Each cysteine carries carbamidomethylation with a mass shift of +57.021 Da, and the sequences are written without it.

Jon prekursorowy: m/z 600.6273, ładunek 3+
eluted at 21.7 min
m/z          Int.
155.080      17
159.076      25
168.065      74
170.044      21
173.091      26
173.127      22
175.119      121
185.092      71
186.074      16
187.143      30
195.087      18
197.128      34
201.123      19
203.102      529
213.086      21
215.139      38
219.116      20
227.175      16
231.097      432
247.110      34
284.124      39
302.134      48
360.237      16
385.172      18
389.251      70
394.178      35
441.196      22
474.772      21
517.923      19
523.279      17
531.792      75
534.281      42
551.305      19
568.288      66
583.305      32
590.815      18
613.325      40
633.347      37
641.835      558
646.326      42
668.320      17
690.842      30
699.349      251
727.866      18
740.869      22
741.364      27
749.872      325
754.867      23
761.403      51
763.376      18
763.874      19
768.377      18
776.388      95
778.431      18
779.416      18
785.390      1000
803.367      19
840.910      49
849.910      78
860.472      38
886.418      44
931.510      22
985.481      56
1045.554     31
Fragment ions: 175.12 [y1 +R]; 551.31 [y4 +GYR]; 778.43 [y6 +QV]; 474.77 [y8²⁺ +AV]; 531.79 [y9²⁺ +N]; 613.33 [y10²⁺ +Y]; 641.84 [y11²⁺ +G]; 699.35 [y12²⁺ +D]; 749.87 [y13²⁺ +T]; 785.39 [y14²⁺ +A]; 849.91 [y15²⁺ +E]; 231.10 [b2 +TE]; 302.13 [b3 +A]; 534.28 [y4-NH3]; 633.35 [y5-NH3]; 761.40 [y6-NH3]; 860.47 [y7-NH3]; 931.51 [y8-NH3]; 1045.55 [y9-NH3]; 523.28 [y9-NH3²⁺]; 740.87 [y13-H2O²⁺]; 741.36 [y13-NH3²⁺]; 776.39 [y14-H2O²⁺]; 840.91 [y15-H2O²⁺]; 213.09 [b2-H2O]; 284.12 [b3-H2O]; 385.17 [b4-H2O]; 203.10 [a2]; 155.08 [int. AT-H2O]; 173.09 [int. AT]
Likeliest peptide: TEATDGYNAVQVGYRR (very high, 99%)
Modified residues: none
Monoisotopic mass: 1798.8598 Da
Mass error: +0.1 ppm
Matched intensity: 80%
Cleavages seen: 11 of 15
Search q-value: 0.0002

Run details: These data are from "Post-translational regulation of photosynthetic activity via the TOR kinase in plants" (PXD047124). This one is from Nicotiana benthamiana. Sample conditions: material: leaf; treatment: AZD-8055 (TOR inhibitor); dose: 10 µM. Cleaved with trypsin. Instrument: Q Exactive (fragmentation by HCD).